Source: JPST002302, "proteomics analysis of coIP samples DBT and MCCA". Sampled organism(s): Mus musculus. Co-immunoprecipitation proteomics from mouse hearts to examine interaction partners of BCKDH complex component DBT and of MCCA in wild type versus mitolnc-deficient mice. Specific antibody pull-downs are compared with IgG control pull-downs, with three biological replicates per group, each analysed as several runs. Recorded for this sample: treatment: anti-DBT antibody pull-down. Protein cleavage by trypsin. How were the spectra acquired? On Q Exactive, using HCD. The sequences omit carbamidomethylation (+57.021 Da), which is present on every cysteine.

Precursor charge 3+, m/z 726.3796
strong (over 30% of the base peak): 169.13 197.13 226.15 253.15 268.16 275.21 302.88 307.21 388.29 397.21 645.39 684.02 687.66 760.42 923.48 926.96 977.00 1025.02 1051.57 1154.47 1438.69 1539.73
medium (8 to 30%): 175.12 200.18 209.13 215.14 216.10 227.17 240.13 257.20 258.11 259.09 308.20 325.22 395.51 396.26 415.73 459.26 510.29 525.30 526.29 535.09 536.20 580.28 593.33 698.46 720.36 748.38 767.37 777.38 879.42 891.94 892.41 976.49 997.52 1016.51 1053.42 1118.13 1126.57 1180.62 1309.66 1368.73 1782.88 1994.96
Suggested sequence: KPVAELTEEEKYDQELKK (99%)
Monoisotopic mass: 2176.1263 Da
Mass error: -4.3 ppm
Intensity explained: 62%
Protein: Small ribosomal subunit protein uS7m (Mrps7, Q80X85)
Location: 53-70
Species: Mus musculus
Annotated peaks: 169.13 (PV-28 internal); 197.13 (PV internal); 209.13 (b2-17); 215.14 (LT internal); 226.15 (b2); 257.20 (y2-18); 258.11 (QE internal); 259.09 (EE internal); 268.16 (PVA internal); 275.21 (y2); 307.21 (b3-18); 308.20 (b3-17); 325.22 (b3); 388.29 (y3); 396.26 (b4); 397.21 (PVAE internal); 510.29 (PVAEL internal); 525.30 (b5); 526.29 (y8^2); 536.20 (YDQE internal); 645.39 (y5); 760.42 (y6); 923.48 (y7); 926.96 (y15^2); 976.49 (y16^2); 977.00 (y16^2 13C); 997.52 (b9); 1016.51 (y17-17^2); 1025.02 (y17^2); 1051.57 (y8); 1126.57 (b10); 1180.62 (y9); 1309.66 (y10); 1438.69 (y11); 1539.73 (y12)